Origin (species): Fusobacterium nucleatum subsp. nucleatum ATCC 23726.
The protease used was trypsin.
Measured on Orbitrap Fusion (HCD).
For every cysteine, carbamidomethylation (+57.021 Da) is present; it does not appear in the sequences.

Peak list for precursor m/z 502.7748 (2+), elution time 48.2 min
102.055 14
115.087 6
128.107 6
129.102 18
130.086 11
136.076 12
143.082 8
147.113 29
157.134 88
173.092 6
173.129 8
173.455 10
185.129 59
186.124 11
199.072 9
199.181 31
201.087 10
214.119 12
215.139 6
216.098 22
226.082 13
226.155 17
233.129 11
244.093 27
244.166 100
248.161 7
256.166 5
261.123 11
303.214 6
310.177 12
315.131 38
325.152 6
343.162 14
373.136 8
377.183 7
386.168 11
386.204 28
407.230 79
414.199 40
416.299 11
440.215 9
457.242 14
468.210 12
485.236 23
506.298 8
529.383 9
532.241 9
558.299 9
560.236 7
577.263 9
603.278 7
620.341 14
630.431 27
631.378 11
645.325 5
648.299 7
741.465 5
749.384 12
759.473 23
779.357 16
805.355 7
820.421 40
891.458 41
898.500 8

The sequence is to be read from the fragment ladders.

In neutral form, the 2+ precursor at m/z 502.7748 has a mass of 1003.535 Da.

y ladder from the C-terminus, baseline water + proton = 19.018:
y1 147.113: +128.095 = K
y2 244.166: +97.053 = P
y3 407.230: +163.064 = Y
y4 506.298: +99.068 = V
y5 620.341: +114.043 = N
y6 749.384: +129.043 = E
y7 820.421: +71.037 = A
y8 891.458: +71.037 = A
Last y ion to whole peptide (MH+): 113.08 = L/I

Beginning at a proton (1.007), read the b ions from the N-terminus:
b2 185.129: +184.122 = a gap that could be A + L/I
b3 256.166: +71.037 = A

Sequence matched: IAAENVYPK (theoretical mass 1003.534 Da). The ladders do not distinguish L from I.

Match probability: 0.99
Peaks accounted for: Imm-E = 102.055; internal-AA-CO = 115.087; y1-H2O = 129.102; y1-NH3 = 130.086; Imm-Y = 136.076; internal-AA = 143.082; y1 = 147.113; a2 = 157.134; internal-AE-CO = 173.092; b2 = 185.129; internal-NV-CO = 186.124; internal-AE = 201.087; internal-NV = 214.119; internal-EN-CO = 216.098; internal-EN-H2O = 226.082; y2-H2O = 226.155; internal-YP-CO = 233.129; internal-EN = 244.093; y2 = 244.166; b3 = 256.166; internal-YP = 261.123; internal-AEN = 315.131; internal-ENV-H2O = 325.152; internal-ENV = 343.162; internal-NVY = 377.183; internal-AAEN = 386.168; y3 = 407.230; internal-AENV = 414.199; y4 = 506.298; y5 = 620.341; y6 = 749.384; y7 = 820.421; y8 = 891.458